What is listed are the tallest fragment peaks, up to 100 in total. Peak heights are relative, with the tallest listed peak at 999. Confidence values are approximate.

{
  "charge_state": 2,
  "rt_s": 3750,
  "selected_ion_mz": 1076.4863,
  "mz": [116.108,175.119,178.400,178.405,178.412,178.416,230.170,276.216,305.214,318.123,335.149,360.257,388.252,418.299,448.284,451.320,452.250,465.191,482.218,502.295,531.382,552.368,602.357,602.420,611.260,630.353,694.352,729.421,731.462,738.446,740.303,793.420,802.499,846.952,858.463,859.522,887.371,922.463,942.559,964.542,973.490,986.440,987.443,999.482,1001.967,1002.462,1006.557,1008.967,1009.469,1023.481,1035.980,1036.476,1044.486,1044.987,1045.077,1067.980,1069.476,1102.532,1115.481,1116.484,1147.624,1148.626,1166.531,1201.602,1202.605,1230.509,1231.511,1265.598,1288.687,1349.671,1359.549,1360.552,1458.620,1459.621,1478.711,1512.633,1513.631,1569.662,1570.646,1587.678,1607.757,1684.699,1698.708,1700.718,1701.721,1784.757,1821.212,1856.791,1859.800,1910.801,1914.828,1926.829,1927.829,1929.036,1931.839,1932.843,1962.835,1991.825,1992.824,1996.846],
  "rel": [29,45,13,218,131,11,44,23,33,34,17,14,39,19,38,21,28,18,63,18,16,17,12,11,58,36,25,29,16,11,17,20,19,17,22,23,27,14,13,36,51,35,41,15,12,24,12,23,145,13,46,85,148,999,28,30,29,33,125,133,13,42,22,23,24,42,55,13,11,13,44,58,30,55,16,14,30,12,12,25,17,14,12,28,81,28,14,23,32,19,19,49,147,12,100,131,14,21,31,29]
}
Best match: (tmtpro)-M(ox)NQVEDEVFEEFC(cam)R (0.99)
Modifications: a TMTpro tag on the N-terminus, oxidation on M1 and carbamidomethylation on C13
Elemental formula: C85[13C]7H139N21[15N]2O32S2
Share of listed intensity explained: 31%
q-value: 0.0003
Species: Homo sapiens
What each peak is: 175.12 = y1 | 335.15 = y2 | 482.22 = y3 | 611.26 = y4 | 740.30 = y5 | 887.37 = y6 | 986.44 = y7 | 1115.48 = y8 | 1230.51 = y9 | 1359.55 = y10 | 1458.62 = y11 | 1700.72 = y13 | 452.25 = b1 | 694.35 = b3 | 793.42 = b4 | 922.46 = b5 | 1166.53 = b7 | 1265.60 = b8 | 318.12 = y2-NH3 | 465.19 = y3-NH3 | 1569.66 = y12-NH3 | 502.30 = b2-CH4SO | 630.35 = b3-CH4SO | 729.42 = b4-CH4SO | 858.46 = b5-CH4SO | 973.49 = b6-CH4SO | 1102.53 = b7-CH4SO | 1201.60 = b8-CH4SO | 1044.49 = prec-CH4SO(2+) | 1067.98 = prec-NH3(2+) | 305.21 = whole tag | 987.44 = y7 M+1 | 1116.48 = y8 M+1 | 1202.61 = b8-CH4SO M+1 | 1231.51 = y9 M+1 | 1360.55 = y10 M+1

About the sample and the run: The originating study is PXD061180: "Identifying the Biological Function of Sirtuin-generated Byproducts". Species: Homo sapiens. Sample details: strain: HCT116; material: cell lysate; extract: soluble fraction after 48-58 °C heat gradient; multiplexed treatments: water control, O-acetyl-ADP-ribose, ADP-ribose, nicotinamide, NAD, AMP (1 mM each). Digested with trypsin. Instrument = Orbitrap Fusion Lumos; fragmentation = HCD.